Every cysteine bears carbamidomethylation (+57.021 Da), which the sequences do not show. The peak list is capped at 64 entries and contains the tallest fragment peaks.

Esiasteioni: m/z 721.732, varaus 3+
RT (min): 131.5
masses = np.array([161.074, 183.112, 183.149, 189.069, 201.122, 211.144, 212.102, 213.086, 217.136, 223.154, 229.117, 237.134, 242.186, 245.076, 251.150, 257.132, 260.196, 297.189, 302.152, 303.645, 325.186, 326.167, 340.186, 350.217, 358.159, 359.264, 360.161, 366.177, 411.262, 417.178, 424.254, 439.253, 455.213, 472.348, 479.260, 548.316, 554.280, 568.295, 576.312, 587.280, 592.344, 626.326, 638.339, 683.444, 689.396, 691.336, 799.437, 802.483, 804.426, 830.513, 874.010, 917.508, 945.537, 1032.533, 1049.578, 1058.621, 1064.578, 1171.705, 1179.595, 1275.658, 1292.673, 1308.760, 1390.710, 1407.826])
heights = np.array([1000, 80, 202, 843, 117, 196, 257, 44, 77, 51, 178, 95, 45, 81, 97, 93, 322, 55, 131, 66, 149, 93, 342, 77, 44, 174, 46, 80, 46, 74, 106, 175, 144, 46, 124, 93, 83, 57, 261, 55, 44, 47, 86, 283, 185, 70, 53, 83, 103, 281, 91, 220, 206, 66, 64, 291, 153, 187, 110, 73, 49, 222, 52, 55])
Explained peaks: 161.07 (a2), 183.15 (internal PL-CO), 189.07 (b2), 201.12 (internal LD-CO), 211.14 (internal PL), 212.10 (internal PN), 213.09 (internal DP), 223.15 (internal HL-CO), 229.12 (internal LD), 237.13 (internal VH), 242.19 (y2-H2O), 251.15 (internal HL), 260.20 (y2), 302.15 (b3), 325.19 (internal PNI), 326.17 (internal LDP), 340.19 (internal PLE), 350.22 (internal VHL), 359.26 (y3), 360.16 (internal MLD), 366.18 (internal EVH), 417.18 (b4), 424.25 (internal PNIV), 439.25 (internal LDPL), 455.21 (internal DPLE), 472.35 (y4), 479.26 (internal LEVH), 576.31 (internal PLEVH), 683.44 (y6), 689.40 (internal PLEVHL), 830.51 (y7), 874.01 (y15 2+), 945.54 (y8), 1058.62 (y9), 1171.71 (y10), 1308.76 (y11), 1407.83 (y12)
Candidate: GMLDPLEVHLLDFPNIVIK - very high, 99%
PTMs: none
Formula: C101H163N23O27S
Calculated monoisotopic mass: 2162.1809 Da
Intensity explained: 78%
Bonds covered: 13 of 18
Neutral mass: 2162.174 Da
Order not fixed by the main ion series: G1-M2, P5-E7, P14-N15, I18-K19

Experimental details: Organisms in this study: Caenorhabditis elegans and Homo sapiens. Digestion: trypsin. Instrument and fragmentation method: Q Exactive HF, HCD.